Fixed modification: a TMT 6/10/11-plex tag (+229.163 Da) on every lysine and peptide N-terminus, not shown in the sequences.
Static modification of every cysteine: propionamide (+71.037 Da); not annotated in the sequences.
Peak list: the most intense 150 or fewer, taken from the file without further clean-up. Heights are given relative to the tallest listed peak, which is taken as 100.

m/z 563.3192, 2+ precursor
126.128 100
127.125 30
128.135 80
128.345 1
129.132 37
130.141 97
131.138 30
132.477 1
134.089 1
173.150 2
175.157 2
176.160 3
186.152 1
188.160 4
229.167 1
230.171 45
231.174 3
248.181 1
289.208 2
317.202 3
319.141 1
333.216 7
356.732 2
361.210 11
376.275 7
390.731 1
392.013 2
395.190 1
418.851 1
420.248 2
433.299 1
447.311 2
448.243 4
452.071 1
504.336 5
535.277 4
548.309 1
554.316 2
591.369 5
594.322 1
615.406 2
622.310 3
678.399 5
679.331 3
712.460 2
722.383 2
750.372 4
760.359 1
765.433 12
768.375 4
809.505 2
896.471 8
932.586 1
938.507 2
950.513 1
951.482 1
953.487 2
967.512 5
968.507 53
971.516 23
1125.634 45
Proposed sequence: MSSSGAK
Est. probability: 99%
Not ruled out: nothing close
Modified residues: only the fixed ones; Theoretical neutral mass: 1124.6265 Da; Intensity explained: 79%; Protein: 2',3'-cyclic-nucleotide 3'-phosphodiesterase (Cnp, P16330); Protein's organism: Mus musculus; Measured neutral mass: 1124.624 Da
Annotated peaks: 126.128 = reporter ion, 127.125 = reporter ion, 128.135 = reporter ion, 129.132 = reporter ion, 130.141 = reporter ion, 131.138 = reporter ion, 230.171 = whole tag, 231.174 = whole tag iso1, 333.216 = a1, 361.210 = b1, 376.275 = y1, 420.248 = a2, 447.311 = y2, 448.243 = b2, 504.336 = y3, 535.277 = b3, 554.316 = p-H2O 2+, 591.369 = y4, 622.310 = b4, 678.399 = y5, 679.331 = b5, 750.372 = b6, 765.433 = y6, 1125.634 = p

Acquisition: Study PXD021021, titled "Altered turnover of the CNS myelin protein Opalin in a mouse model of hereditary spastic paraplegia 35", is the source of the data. Material from Mus musculus was analysed. Myelin purified from brain by sucrose gradient; acetone precipitation, DTT reduction, acrylamide alkylation, trypsin digestion, TMTsixplex labelling, OFFGEL fractionation (12 fractions), StageTip desalting; Easy-nLC C18 60 min gradient, Orbitrap Velos HCD top10. Conditions of this sample: material: brain myelin; mixed conditions: wild type and FA2H knockout at 6, 13 and 17 months. Proteins were proteolysed with trypsin. The mass spectrometer used for acquisition was LTQ Orbitrap Velos. Fragments with a clear isotope pattern were recalculated as singly charged ions.